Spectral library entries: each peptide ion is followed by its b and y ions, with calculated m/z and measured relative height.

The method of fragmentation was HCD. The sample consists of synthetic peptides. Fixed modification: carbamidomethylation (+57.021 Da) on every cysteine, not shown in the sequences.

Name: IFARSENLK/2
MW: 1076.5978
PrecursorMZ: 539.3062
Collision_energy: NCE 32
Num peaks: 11
147.113 95 y1
260.197 20 y2
261.160 22 b2
374.240 8 y3
409.711 9 b7++
482.764 31 y8++
704.373 22 b6
817.453 41 y7
818.416 100 b7
931.500 48 b8
964.521 34 y8

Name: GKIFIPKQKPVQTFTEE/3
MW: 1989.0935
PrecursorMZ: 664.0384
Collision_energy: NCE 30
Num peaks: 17
148.060 100 y1
186.124 57 b2
277.103 15 y2
299.208 31 b3
378.151 13 y3
446.276 31 b4
520.834 6 b9++
559.360 51 b5
716.378 23 y12++
733.448 7 b13++
772.920 8 y13++
806.982 12 b14++
846.454 9 y14++
857.506 19 b15++
902.996 10 y15++
922.027 23 b16++
1040.661 4 b9

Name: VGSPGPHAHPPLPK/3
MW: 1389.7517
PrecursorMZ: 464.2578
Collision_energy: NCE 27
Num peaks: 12
147.113 13 y1
157.097 25 b2
244.129 10 b3
244.166 40 y2
276.181 22 y5++
497.285 20 y9++
525.796 19 y10++
551.355 30 y5
574.322 100 y11++
617.838 22 y12++
646.349 71 y13++
688.414 7 y6

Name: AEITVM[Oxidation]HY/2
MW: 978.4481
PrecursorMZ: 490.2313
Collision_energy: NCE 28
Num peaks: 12
182.081 2 y1
201.087 84 b2
314.171 9 b3
319.140 28 y2
333.649 5 y5++
390.191 19 y6++
415.219 7 b4
466.175 25 y3
565.244 33 y4
666.292 100 y5
779.376 79 y6
908.418 4 y7

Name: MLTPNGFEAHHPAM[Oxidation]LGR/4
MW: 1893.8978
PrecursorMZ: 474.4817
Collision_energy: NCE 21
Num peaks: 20
245.132 14 b2
330.679 5 y6++
335.840 1 y9+++
346.180 5 b3
399.208 3 y7++
446.884 2 y12+++
467.737 3 y8++
484.898 2 y13+++
492.260 2 y4
503.256 6 y9++
517.249 55 y14+++
550.932 100 y15+++
567.777 10 y10++
588.626 8 y16+++
614.297 2 b6
641.311 2 y11++
660.350 5 y6
669.822 4 y12++
726.844 4 y13++
775.370 10 y14++

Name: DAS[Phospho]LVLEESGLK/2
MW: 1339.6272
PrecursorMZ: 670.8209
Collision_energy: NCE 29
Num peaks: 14
147.113 8 y1
187.071 6 b2
260.197 2 y2
317.218 3 y3
354.070 7 b3
404.250 7 y4
467.154 3 b4
533.293 12 y5
566.222 4 b5
662.336 33 y6
775.420 100 y7
874.488 55 y8
987.572 8 y9
1154.570 2 y10

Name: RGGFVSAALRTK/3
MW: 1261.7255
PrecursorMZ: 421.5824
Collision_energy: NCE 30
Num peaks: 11
271.151 7 b3
294.695 4 y5++
330.214 6 y6++
373.730 10 y7++
418.220 100 b4
517.288 32 b5
588.383 25 y5
604.320 12 b6
659.420 21 y6
675.357 5 b7
746.452 46 y7

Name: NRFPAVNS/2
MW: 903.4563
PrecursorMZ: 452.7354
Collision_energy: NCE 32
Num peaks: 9
106.050 7 y1
220.093 16 y2
258.140 5 b4++
271.151 12 b2
293.658 2 b5++
418.220 27 b3
586.310 100 b5
685.378 57 b6
799.421 6 b7

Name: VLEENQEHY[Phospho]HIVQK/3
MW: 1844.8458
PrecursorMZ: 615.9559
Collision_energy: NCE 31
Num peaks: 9
147.113 19 y1
213.160 34 b2
275.171 18 y2
374.240 8 y3
688.311 22 y10++
752.833 18 y11++
817.354 100 y12++
873.896 65 y13++
1359.536 5 b10

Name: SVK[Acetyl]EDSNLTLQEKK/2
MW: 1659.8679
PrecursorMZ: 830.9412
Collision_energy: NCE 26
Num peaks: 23
147.113 3 y1
187.108 4 b2
275.208 10 y2
357.213 22 b3
404.250 6 y3
486.256 5 b4
532.309 8 y4
601.283 4 b5
645.393 8 y5
652.838 1 y11++
688.315 1 b6
737.891 100 y12++
746.441 13 y6
787.425 3 y13++
859.525 6 y7
915.442 5 b8
973.568 5 y8
1016.490 1 b9
1060.600 18 y9
1175.627 23 y10
1304.669 31 y11
1386.675 3 b12
1474.775 8 y12

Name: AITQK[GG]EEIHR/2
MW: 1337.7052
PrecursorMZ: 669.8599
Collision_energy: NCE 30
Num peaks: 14
175.119 19 y1
185.128 24 b2
286.176 8 b3
312.178 30 y2
425.262 13 y3
463.246 8 y6++
527.275 14 y7++
554.305 18 y4
577.799 100 y8++
683.347 42 y5
925.485 36 y6
1053.544 17 y7
1154.591 40 y8
1164.601 11 b9

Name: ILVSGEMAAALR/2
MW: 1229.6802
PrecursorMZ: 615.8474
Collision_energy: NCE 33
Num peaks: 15
175.119 7 y1
227.175 85 b2
288.203 3 y2
326.244 6 b3
359.240 5 y3
413.276 1 b4
430.277 8 y4
501.314 13 y5
502.763 2 y10++
632.355 19 y6
761.397 8 y7
818.419 33 y8
905.451 100 y9
1004.519 78 y10
1117.603 7 y11

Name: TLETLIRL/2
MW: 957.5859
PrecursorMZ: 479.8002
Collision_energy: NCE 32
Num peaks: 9
132.102 8 y1
215.139 29 b2
288.203 7 y2
344.182 4 b3
401.287 9 y3
514.371 9 y4
615.419 35 y5
744.461 100 y6
857.545 5 y7